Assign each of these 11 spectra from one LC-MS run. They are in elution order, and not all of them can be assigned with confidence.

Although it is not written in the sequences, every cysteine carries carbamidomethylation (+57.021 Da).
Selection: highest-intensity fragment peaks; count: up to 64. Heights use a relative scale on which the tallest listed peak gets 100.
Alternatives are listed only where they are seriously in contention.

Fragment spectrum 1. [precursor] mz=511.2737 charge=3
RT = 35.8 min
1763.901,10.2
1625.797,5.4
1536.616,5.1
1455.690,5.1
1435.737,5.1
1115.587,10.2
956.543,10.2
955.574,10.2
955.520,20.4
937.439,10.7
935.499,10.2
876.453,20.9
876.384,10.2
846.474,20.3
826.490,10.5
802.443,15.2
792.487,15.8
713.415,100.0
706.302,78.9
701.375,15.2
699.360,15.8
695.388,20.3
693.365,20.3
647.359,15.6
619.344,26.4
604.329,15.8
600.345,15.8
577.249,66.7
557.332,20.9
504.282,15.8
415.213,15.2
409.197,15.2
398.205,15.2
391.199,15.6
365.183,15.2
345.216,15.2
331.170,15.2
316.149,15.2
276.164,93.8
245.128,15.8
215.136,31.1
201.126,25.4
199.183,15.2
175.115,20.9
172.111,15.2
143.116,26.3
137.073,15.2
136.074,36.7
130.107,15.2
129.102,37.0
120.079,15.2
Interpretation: KILDSVGIEADDTR (confidence 90%)
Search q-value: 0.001 | Observed mass: 1530.799 Da
Marked peaks:
* 175.115 = y1
* 276.164 = y2
* 316.149 = LDS internal
* 391.199 = y3
* 415.213 = LDSV internal
* 557.332 = b5
* 577.249 = y5
* 706.302 = y6
* 713.415 = b7
* 826.490 = b8
* 876.384 = y8

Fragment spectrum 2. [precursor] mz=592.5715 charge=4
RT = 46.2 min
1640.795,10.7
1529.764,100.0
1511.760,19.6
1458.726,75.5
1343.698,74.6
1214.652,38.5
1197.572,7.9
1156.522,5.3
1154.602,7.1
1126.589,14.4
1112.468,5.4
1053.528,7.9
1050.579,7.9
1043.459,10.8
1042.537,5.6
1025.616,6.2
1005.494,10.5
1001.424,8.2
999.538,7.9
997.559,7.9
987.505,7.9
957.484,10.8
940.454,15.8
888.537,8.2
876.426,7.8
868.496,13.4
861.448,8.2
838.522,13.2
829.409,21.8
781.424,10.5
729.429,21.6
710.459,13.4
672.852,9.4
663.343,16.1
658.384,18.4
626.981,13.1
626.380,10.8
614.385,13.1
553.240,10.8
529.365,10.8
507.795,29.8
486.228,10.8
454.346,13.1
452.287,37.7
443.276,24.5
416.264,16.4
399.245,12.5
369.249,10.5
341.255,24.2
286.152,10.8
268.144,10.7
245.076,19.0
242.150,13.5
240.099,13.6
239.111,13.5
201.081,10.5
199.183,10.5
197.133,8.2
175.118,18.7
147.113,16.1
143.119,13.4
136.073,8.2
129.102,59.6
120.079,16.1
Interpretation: IKVLQQQADEAEERAEILQR (confidence 99%)
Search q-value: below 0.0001 | Observed mass: 2366.257 Da
Marked peaks:
* 175.118 = y1
* 242.150 = LQ internal
* 245.076 = DE internal
* 286.152 = y2-17
* 341.255 = b3
* 399.245 = y3-17
* 416.264 = y3
* 443.276 = y7^2+
* 454.346 = b4
* 507.795 = y8^2+
* 658.384 = y5
* 663.343 = y11-18^2+
* 710.459 = b6
* 729.429 = y6
* 829.409 = y14^2+
* 838.522 = b7
* 868.496 = y7-17
* 957.484 = y16^2+
* 997.559 = y8-17
* 1005.494 = y17-17^2+
* 1126.589 = y9-17
* 1214.652 = y10
* 1343.698 = y11
* 1458.726 = y12
* 1511.760 = y13-18
* 1529.764 = y13
* 1640.795 = y14-17

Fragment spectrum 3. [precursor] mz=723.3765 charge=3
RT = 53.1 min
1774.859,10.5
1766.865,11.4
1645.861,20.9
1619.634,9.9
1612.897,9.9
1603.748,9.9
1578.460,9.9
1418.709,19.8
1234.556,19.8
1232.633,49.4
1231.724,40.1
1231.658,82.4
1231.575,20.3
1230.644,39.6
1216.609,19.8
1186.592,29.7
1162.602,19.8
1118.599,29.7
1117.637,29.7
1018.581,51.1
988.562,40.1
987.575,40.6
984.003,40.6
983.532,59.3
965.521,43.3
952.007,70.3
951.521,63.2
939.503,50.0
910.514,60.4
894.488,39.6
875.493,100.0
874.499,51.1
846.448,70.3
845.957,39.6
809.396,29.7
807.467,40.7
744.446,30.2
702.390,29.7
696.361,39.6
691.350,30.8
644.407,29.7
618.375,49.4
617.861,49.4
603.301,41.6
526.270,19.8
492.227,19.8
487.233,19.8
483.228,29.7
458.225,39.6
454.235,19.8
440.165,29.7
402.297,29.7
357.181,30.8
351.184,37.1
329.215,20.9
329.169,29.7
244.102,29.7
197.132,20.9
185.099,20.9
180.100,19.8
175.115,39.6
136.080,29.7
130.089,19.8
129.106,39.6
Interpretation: TTM[Oxidation]QNLNDRLASYLEKVR (confidence 85%)
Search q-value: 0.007 | Observed mass: 2167.108 Da
Marked peaks:
* 175.115 = y1
* 617.861 = y10^2+
* 644.407 = y5
* 807.467 = y6
* 845.957 = y14^2+
* 894.488 = y7
* 965.521 = y8

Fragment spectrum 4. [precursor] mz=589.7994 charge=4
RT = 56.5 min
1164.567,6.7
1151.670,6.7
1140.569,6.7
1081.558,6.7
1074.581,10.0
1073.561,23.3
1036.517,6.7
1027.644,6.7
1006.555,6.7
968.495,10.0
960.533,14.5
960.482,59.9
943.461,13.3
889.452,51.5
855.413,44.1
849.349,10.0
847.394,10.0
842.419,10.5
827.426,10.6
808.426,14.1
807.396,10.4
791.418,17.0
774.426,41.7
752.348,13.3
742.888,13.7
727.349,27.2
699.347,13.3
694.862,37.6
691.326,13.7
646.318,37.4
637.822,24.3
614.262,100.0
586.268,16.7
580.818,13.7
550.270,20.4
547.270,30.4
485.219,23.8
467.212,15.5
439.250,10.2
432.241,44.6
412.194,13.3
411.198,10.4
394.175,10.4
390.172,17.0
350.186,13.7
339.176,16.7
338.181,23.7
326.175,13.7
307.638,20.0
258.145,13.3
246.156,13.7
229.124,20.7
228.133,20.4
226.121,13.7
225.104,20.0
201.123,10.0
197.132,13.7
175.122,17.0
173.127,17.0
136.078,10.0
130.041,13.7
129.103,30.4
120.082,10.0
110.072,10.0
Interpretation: SHLM[Oxidation]EIQLNGGSIADKVDWAR (confidence 99%)
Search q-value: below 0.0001 | Observed mass: 2355.168 Da
Marked peaks:
* 110.072 = immonium H
* 175.122 = y1
* 201.123 = SI internal
* 228.133 = LN internal
* 246.156 = y2
* 258.145 = GSI internal
* 307.638 = b5^2+
* 338.181 = b3
* 390.172 = LM[Oxidation]E internal
* 432.241 = y3
* 467.212 = b4-18
* 485.219 = b4
* 547.270 = y4
* 580.818 = y10^2+
* 586.268 = a5
* 614.262 = b5
* 637.822 = y12^2+
* 646.318 = y5
* 694.862 = y13^2+
* 699.347 = a6
* 727.349 = b6
* 742.888 = y14-17^2+
* 774.426 = y6
* 855.413 = b7
* 889.452 = y7
* 943.461 = y8-17
* 960.482 = y8
* 968.495 = b8
* 1073.561 = y9

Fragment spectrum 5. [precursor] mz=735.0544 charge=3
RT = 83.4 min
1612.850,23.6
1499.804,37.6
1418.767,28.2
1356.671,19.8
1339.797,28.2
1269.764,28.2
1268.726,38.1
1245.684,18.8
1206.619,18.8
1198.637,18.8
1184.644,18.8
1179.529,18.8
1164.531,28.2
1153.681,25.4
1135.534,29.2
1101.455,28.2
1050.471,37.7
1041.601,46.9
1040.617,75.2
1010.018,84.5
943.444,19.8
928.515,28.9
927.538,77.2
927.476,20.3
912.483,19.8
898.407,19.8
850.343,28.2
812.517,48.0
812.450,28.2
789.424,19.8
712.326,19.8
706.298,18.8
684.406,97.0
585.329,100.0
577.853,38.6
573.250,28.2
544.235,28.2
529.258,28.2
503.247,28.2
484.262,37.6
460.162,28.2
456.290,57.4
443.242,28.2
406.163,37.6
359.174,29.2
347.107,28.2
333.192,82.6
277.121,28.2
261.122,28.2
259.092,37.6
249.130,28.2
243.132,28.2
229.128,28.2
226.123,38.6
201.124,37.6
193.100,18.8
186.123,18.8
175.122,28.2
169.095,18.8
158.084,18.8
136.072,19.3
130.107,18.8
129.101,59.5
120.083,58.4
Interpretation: GKFEELCADLLDKVEAPLR (confidence 99%)
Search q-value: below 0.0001 | Observed mass: 2202.141 Da
Marked peaks:
* 120.083 = immonium F
* 169.095 = b2-17
* 175.122 = y1
* 186.123 = b2
* 333.192 = b3
* 406.163 = FEE internal
* 456.290 = y4
* 585.329 = y5
* 684.406 = y6
* 927.476 = y16-17^2+
* 927.538 = y8
* 1040.617 = y9
* 1050.471 = b9
* 1153.681 = y10
* 1268.726 = y11
* 1499.804 = y13
* 1612.850 = y14

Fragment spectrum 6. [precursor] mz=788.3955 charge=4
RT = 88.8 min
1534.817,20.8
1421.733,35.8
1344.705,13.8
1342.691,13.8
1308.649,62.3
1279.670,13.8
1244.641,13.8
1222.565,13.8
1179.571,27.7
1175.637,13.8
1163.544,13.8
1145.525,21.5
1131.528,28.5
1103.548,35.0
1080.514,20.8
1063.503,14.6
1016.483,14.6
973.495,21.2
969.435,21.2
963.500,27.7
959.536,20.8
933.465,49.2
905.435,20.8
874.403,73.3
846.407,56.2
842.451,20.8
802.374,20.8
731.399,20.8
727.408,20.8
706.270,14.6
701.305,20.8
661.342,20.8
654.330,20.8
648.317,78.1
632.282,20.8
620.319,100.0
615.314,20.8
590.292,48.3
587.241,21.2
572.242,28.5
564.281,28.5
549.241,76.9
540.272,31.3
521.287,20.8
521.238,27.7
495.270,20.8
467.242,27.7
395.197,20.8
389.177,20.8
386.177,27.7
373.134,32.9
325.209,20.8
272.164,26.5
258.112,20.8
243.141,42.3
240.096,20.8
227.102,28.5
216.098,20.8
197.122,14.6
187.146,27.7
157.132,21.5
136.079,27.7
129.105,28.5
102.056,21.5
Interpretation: RDNYVPEVSALDQEIIEVDTDTKEMLK (confidence 90%)
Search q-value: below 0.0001 | Observed mass: 3149.553 Da
Marked peaks:
* 102.056 = immonium E
* 373.134 = DQE internal
* 386.177 = b3
* 549.241 = b4
* 590.292 = y10^2+
* 648.317 = b5
* 731.399 = y6-18
* 846.407 = a7
* 874.403 = b7
* 1063.503 = y9-17
* 1080.514 = y9
* 1103.548 = a10
* 1131.528 = b10
* 1179.571 = y10
* 1244.641 = b11
* 1308.649 = y11
* 1421.733 = y12
* 1534.817 = y13

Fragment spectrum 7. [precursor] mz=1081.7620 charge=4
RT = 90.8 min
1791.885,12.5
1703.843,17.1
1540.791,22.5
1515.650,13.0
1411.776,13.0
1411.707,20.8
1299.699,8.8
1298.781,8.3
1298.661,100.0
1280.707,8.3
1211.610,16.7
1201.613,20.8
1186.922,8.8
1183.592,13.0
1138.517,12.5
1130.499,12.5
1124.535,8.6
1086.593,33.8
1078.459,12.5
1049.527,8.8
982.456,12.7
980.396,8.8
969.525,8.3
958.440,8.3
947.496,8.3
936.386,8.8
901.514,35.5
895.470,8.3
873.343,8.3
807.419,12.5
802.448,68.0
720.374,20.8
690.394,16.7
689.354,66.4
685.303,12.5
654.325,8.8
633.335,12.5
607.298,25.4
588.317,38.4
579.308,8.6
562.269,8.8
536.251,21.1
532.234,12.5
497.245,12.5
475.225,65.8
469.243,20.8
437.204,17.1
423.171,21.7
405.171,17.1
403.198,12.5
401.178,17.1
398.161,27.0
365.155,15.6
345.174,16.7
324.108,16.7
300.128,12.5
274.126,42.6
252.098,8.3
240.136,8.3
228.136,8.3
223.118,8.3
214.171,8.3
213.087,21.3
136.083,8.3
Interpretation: LCYVALDFEQEM[Oxidation]GTAASSSSLEKSYELPDGQVITIGNER (confidence 55%); LCYVALDFENEM[Oxidation]ATAASSSSLEKSYELPDGQVITIGNER (confidence 35%)
Observed mass: 4323.019 Da
Marked peaks (first sequence):
* 213.087 = PD internal
* 228.136 = QV internal
* 274.126 = b2
* 401.178 = y3-17
* 423.171 = CYV internal
* 475.225 = y4
* 536.251 = b4
* 588.317 = y5
* 607.298 = b5
* 689.354 = y6
* 720.374 = b6
* 802.448 = y7
* 901.514 = y8
* 982.456 = b8
* 1086.593 = y10
* 1183.592 = y11-18
* 1201.613 = y11
* 1211.610 = y22^2+
* 1298.661 = y12
* 1411.776 = y13
* 1515.650 = b12
* 1540.791 = y14
* 1703.843 = y15

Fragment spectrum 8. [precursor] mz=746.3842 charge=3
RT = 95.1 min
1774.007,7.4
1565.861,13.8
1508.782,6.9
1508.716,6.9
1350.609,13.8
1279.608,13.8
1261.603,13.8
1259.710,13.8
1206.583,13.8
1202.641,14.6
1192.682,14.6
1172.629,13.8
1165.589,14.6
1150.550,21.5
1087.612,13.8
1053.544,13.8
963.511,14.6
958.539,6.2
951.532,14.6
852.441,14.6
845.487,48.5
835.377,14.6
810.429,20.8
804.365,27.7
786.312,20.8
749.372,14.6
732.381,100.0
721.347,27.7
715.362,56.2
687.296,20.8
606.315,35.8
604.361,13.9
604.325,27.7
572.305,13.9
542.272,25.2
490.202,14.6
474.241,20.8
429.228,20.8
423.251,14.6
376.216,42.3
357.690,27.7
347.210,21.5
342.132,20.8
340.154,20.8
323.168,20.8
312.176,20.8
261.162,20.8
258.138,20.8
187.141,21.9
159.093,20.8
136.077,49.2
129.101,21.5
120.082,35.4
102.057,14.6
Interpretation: AKFFPEDVTDELIQDITQK (confidence 90%)
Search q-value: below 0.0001 | Observed mass: 2236.131 Da
Marked peaks:
* 102.057 = immonium E
* 120.082 = immonium F
* 342.132 = PED internal
* 347.210 = b3
* 357.690 = y6-18^2+
* 376.216 = y3
* 423.251 = y7^2+
* 604.325 = y5
* 715.362 = y6-17
* 732.381 = y6
* 845.487 = y7
* 958.539 = y8
* 1087.612 = y9
* 1150.550 = b10
* 1202.641 = y10
* 1261.603 = b11-18
* 1279.608 = b11

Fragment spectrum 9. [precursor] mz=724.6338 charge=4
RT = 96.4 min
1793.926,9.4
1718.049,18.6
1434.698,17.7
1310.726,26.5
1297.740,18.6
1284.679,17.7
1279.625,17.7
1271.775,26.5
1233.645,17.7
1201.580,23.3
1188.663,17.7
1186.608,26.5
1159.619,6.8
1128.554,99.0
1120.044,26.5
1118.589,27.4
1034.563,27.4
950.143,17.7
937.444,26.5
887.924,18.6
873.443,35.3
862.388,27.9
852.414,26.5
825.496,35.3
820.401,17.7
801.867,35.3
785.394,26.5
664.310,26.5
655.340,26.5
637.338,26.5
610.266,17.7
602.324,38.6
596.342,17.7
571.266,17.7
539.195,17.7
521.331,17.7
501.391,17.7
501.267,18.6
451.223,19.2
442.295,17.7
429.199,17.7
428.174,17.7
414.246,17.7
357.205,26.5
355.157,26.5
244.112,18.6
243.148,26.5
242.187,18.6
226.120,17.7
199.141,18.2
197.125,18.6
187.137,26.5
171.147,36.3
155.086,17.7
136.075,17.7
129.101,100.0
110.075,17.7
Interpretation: VVLSKLPIGDVATQFFADRDLFCAGR (confidence 90%)
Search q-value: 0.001 | Observed mass: 2894.506 Da
Marked peaks:
* 171.147 = a2
* 199.141 = b2
* 610.266 = y5
* 664.310 = y11^2+
* 801.867 = y13^2+
* 852.414 = y14^2+
* 887.924 = y15^2+
* 937.444 = y16^2+
* 1120.044 = y20-17^2+
* 1128.554 = y20^2+

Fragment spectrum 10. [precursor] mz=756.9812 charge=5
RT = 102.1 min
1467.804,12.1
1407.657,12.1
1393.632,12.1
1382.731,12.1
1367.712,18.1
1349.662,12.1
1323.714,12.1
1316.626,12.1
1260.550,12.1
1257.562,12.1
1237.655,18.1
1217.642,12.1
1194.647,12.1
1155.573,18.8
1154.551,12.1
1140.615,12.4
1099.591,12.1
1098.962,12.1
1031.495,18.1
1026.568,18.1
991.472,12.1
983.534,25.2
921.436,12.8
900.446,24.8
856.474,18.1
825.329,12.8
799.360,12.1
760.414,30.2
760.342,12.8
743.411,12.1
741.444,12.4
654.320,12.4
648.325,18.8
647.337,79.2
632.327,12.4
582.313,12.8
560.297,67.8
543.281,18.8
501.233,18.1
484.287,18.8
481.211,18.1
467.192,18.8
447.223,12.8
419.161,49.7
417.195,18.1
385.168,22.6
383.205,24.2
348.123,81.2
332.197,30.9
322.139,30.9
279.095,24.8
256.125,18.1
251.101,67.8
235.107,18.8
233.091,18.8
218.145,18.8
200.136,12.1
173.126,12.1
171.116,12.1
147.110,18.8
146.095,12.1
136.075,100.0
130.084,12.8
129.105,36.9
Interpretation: DYSAYYATISDLQNKIQDATRVNGGIYLSIDNAK (confidence 60%)
Observed mass: 3779.870 Da
Marked peaks:
* 136.075 = immonium Y
* 147.110 = y1
* 235.107 = AY internal
* 251.101 = a2
* 279.095 = b2
* 322.139 = YSA internal
* 332.197 = y3
* 348.123 = b3-18
* 417.195 = TISD internal
* 419.161 = b4-18
* 447.223 = y4
* 484.287 = LQNK internal
* 543.281 = y5-17
* 560.297 = y5
* 647.337 = y6
* 760.414 = y7
* 1323.714 = y24^2+

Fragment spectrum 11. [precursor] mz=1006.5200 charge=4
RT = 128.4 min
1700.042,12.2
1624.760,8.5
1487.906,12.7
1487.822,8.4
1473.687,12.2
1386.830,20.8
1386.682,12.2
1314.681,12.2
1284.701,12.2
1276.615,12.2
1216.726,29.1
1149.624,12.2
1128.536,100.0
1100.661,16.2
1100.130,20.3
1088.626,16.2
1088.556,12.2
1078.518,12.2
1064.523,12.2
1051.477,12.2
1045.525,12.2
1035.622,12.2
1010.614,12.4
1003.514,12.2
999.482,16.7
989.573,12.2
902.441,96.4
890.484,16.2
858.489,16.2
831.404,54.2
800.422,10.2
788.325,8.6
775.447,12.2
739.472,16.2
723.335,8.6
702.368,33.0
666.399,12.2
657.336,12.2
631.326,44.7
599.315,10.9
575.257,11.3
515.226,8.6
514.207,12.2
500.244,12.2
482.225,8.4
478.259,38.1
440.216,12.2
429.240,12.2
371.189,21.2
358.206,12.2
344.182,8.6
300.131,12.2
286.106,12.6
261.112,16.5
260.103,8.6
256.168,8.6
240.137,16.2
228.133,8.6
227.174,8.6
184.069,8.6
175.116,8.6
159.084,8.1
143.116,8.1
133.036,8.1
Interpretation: [Gln->pyro-Glu]-QTAPIHAEAPEFTDM[Oxidation]SVEQEILVTGIKVVDLLAPYAK (confidence 90%)
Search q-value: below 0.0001 | Observed mass: 4022.051 Da
Marked peaks:
* 478.259 = y4
* 500.244 = b10^2+
* 631.326 = b6
* 702.368 = b7
* 831.404 = b8
* 890.484 = y8
* 902.441 = b9
* 989.573 = y9
* 999.482 = b10
* 1035.622 = y19^2+
* 1088.626 = y10
* 1100.130 = y20^2+
* 1128.536 = b11
* 1216.726 = y11
* 1386.830 = y13
* 1473.687 = b14-18
* 1487.906 = y14
* 1700.042 = y16

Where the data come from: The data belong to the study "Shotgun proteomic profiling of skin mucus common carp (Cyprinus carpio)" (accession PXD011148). The specimen is from Cyprinus carpio. The digesting enzyme was trypsin. The instrument used was TripleTOF 5600.